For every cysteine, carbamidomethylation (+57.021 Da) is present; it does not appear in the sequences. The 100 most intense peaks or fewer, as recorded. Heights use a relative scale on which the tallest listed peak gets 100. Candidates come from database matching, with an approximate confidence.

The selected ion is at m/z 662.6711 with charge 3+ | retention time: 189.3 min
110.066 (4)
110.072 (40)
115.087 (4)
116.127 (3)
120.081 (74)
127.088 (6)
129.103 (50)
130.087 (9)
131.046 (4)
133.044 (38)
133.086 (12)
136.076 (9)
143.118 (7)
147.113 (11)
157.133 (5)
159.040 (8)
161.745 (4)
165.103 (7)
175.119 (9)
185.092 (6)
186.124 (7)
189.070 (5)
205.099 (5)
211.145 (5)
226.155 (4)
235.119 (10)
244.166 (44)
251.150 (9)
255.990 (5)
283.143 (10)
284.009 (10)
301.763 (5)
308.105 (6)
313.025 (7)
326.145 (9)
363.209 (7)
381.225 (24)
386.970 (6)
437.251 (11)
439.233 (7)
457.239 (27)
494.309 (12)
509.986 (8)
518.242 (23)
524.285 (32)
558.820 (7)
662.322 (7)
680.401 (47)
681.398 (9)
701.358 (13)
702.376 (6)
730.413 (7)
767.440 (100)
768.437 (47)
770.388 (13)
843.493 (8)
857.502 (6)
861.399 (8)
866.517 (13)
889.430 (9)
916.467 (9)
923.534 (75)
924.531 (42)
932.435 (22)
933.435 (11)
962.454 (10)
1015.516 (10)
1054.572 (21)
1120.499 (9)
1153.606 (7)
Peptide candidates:
  [+43.0058]-DGKLPFCAMGVSSVIHPK - 0.99
Molecular formula: C87H140N24O25S2
Calculated monoisotopic mass: 1984.9863 Da
Matched intensity: 75%
Backbone bonds with an ion: 13 of 17
Order not shown by the fragments: G2-L4, P5-F6, S13-V14
What each peak is: [(147.113, "y1"), (244.166, "y2"), (381.225, "y3"), (494.309, "y4"), (680.401, "y6"), (767.440, "y7"), (866.517, "y8"), (923.534, "y9"), (1054.572, "y10"), (159.040, "b1"), (457.239, "b4"), (701.358, "b6"), (861.399, "b7"), (932.435, "b8"), (1120.499, "b10"), (129.103, "y1-H2O"), (130.087, "y1-NH3"), (226.155, "y2-H2O"), (326.145, "b3-H2O"), (439.233, "b4-H2O"), (131.046, "a1"), (186.124, "internal GK"), (189.070, "internal MG"), (211.145, "internal LP"), (235.119, "internal HP"), (251.150, "internal IH"), (308.105, "internal FC"), (437.251, "internal SVIH"), (518.242, "internal LPFC"), (110.072, "imm. H"), (120.081, "imm. F"), (133.044, "imm. C(cam)"), (768.437, "y7 13C"), (924.531, "y9 13C"), (933.435, "b8 13C")]

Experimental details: The sample material stems from Homo sapiens. The sample: strain: HEK293T; material: cells; method: Q Exactive, data-dependent MS/MS. Enzyme: trypsin. Peptides were fragmented with HCD.